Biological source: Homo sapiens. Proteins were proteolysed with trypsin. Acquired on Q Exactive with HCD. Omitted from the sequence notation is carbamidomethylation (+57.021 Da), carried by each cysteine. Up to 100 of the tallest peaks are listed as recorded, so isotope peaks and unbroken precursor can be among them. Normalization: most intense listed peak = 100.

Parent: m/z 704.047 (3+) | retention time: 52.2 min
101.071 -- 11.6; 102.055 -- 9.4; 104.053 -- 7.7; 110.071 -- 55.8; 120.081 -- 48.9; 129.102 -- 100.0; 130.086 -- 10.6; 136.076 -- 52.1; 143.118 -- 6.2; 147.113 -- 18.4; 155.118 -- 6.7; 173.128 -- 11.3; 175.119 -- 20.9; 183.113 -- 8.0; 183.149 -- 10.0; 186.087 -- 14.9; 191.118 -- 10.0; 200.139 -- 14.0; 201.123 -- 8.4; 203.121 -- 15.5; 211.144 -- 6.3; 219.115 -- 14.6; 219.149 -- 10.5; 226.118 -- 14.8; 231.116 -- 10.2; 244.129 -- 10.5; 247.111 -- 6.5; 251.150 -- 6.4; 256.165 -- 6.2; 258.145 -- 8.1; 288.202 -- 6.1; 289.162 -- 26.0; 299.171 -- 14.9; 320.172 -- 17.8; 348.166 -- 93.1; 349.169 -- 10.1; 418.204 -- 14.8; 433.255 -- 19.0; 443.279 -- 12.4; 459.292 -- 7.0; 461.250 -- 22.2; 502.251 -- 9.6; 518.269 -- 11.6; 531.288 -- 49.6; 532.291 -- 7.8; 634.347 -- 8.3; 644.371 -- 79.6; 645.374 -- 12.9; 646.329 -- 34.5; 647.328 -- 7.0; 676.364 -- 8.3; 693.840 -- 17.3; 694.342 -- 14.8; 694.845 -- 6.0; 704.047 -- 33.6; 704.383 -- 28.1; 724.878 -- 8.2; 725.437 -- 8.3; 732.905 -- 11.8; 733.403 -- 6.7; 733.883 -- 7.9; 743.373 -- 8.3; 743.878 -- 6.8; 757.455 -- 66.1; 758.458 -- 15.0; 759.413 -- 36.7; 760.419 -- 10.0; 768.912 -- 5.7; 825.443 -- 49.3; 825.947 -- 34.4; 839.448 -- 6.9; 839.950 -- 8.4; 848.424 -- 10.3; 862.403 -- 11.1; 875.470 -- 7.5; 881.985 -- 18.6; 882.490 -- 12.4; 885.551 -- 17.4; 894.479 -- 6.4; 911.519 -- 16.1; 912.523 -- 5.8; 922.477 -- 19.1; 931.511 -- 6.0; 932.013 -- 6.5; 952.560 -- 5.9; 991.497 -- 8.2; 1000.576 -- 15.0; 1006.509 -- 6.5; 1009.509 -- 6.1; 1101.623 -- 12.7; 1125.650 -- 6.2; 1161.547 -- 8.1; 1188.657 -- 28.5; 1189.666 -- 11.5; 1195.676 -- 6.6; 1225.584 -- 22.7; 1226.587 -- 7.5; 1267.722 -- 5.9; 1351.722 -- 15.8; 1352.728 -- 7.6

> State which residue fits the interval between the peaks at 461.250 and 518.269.
The distance between the peaks is 57.019, which fits the residue mass of glycine (G), 57.021.

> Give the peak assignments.
* 175.12 = y1
* 289.16 = y2
* 418.20 = y3
* 531.29 = y4
* 644.37 = y5
* 757.46 = y6
* 885.55 = y7
* 443.28 = y7^2+
* 1000.58 = y8
* 1101.62 = y9
* 1188.66 = y10
* 1351.72 = y11
* 676.36 = y11^2+
* 732.91 = y12^2+
* 825.44 = y14^2+
* 881.99 = y15^2+
* 348.17 = b3
* 461.25 = b4
* 518.27 = b5
* 646.33 = b6
* 759.41 = b7
* 922.48 = b8
* 1009.51 = b9
* 1225.58 = b11
* 733.88 = b13^2+
* 991.50 = b9-H2O
* 724.88 = b13-H2O^2+
* 183.11 = a2
* 320.17 = a3
* 433.26 = a4
* 894.48 = a8
* 704.05 = precursor^3+
* 186.09 = internal GQ
* 244.13 = internal DK
* 251.15 = internal HI
* 299.17 = internal IGQ
* 101.07 = immonium Q
* 102.06 = immonium E
* 110.07 = immonium H
* 136.08 = immonium Y
* 349.17 = b3 isotope
* 532.29 = y4 isotope
* 645.37 = y5 isotope
* 647.33 = b6 isotope
* 704.38 = precursor^3+ isotope
* 733.40 = y12^2+ isotope
* 758.46 = y6 isotope
* 760.42 = b7 isotope
* 825.95 = y14^2+ isotope
* 882.49 = y15^2+ isotope
* 1189.67 = y10 isotope
* 1226.59 = b11 isotope
* 1352.73 = y11 isotope

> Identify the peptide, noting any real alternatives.
[Gln->pyro-Glu]-QVHIGQLYSTDKLIIENR
Conf.: confident

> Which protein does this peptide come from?
LYR motif-containing protein 4 (LYRM4, Q9HD34), residues 69 to 86.

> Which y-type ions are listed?
y1, y2, y3, y4, y5, y6, y7, y8, y9, y10, y11, y12, y14 and y15.